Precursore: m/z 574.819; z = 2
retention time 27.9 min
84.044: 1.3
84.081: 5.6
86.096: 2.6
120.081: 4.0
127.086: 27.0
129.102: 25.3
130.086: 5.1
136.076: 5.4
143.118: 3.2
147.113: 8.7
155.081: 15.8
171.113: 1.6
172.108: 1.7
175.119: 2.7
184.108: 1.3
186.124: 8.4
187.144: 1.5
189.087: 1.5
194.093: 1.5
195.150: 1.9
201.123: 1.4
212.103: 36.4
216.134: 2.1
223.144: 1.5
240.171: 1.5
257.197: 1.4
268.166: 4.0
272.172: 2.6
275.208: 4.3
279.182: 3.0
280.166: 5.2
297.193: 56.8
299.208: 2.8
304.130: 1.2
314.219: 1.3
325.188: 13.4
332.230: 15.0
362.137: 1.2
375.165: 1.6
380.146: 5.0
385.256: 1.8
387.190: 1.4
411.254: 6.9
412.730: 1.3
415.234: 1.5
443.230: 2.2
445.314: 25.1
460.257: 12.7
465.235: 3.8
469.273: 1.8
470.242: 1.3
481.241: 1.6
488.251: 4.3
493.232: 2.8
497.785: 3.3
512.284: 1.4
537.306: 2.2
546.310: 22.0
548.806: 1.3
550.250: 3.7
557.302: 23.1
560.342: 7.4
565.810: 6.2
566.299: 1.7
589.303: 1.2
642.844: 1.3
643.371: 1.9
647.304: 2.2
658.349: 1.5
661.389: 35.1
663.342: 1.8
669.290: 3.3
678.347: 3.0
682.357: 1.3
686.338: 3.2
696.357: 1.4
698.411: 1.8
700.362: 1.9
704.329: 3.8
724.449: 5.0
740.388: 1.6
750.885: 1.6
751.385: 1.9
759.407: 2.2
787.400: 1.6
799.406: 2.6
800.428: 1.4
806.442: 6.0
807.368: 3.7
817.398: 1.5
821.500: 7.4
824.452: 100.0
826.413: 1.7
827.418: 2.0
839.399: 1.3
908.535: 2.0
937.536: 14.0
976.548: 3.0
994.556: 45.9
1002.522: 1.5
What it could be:
1. GPGLYTDIGKK - 0.99
Intensity explained: 80%
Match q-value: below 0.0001
Source protein: Outer plastidial membrane protein porin (POR1, P42054)
Residues: 4-14
Measured neutral mass: 1147.623 Da
Residues whose order the peaks leave open: none
Annotated peaks: y7+ 824.452; a4+ 297.193; y9+ 994.556; b3+ 212.103; y6+ 661.389; a2+ 127.086; y1-H2O+ 129.102; y4+ 445.314; y10++ 546.310; b2+ 155.081; y3+ 332.230; y8+ 937.536; b4+ 325.188; a5+ 460.257; y1+ 147.113; int(GK) 186.124; y5+ 560.342; precursor-H2O++ 565.810; y7-H2O+ 806.442; immonium K-NH3 84.081; immonium Y 136.076; y1-NH3+ 130.086; int(YTD) 380.146; y2+ 275.208; b5+ 488.251; int(PGL) 268.166; b7+ 704.329; y9++ 497.785; int(GL-CO) 143.118; y9-H2O+ 976.548; int(IGK) 299.208; int(LYTD) 493.232; immonium L/I 86.096; b8-H2O+ 799.406; int(PGLYTD) 647.304; y10-H2O++ 537.306; y8++ 469.273; int(GL) 171.113; b10+ 1002.522; b3-H2O+ 194.093; y2-H2O+ 257.197; int(TDIG) 387.190; y7++ 412.730; y3-H2O+ 314.219; b5-H2O+ 470.242; a3+ 184.108; b6+ 589.303; int(YTD-H2O) 362.137

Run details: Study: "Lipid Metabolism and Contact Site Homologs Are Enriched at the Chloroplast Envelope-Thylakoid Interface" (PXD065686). Species: Lathyrus oleraceus. Sample conditions: material: chloroplast membrane fraction; extract: sucrose gradient membrane fraction, in-gel tryptic digest. Digestion was done with trypsin. Instrument = Orbitrap Eclipse.